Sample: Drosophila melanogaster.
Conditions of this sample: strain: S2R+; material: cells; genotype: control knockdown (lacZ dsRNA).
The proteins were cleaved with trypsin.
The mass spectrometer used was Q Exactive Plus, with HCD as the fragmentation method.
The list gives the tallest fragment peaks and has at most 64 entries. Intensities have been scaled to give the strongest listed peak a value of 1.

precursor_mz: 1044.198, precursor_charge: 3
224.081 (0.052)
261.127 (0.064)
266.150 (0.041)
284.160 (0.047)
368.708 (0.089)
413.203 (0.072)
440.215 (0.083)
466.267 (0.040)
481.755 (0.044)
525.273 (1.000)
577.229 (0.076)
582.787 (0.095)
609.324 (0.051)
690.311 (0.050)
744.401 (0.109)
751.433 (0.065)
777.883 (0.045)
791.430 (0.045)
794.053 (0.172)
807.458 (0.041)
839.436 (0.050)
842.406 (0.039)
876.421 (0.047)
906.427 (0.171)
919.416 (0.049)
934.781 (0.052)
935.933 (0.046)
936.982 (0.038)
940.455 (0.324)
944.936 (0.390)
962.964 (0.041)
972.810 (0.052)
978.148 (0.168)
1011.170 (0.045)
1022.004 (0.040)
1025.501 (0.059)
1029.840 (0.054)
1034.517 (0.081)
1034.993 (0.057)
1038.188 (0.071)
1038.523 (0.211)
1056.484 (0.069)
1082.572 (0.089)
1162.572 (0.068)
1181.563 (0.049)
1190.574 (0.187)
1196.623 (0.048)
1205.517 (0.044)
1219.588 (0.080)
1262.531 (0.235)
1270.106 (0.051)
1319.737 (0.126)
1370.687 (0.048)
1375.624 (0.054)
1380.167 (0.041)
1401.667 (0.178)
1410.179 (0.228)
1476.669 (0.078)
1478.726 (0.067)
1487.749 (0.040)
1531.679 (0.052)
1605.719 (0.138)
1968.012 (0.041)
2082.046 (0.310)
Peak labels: y5²⁺ (368.71) | internal PNLD (440.22) | y7²⁺ (481.76) | y8²⁺ (525.27) | y9²⁺ (582.79) | b7 (751.43) | y14²⁺ (906.43) | y23³⁺ (940.46) | y24³⁺ (978.15) | y25³⁺ (1011.17) | parent-H2O³⁺ (1038.19) | parent-NH3³⁺ (1038.52) | y19-H2O²⁺ (1181.56) | y19²⁺ (1190.57) | b12 (1319.74) | y23-NH3²⁺ (1401.67) | y23²⁺ (1410.18) | b25²⁺ (1478.73) | b18 (2082.05)
Sequence: VVIPNLDIRPSDEEIFEDSPEEYIRR
Probability correct: 0.90
Calculated monoisotopic mass: 3129.5619 Da
Explained intensity: 52%
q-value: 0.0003
From protein: Exportin-2 (Cse1, Q9XZU1)
Protein positions: 350-375
Order not shown by the fragments: P4-D7, I8-D12, E13-E17, P20-E21, E22-R25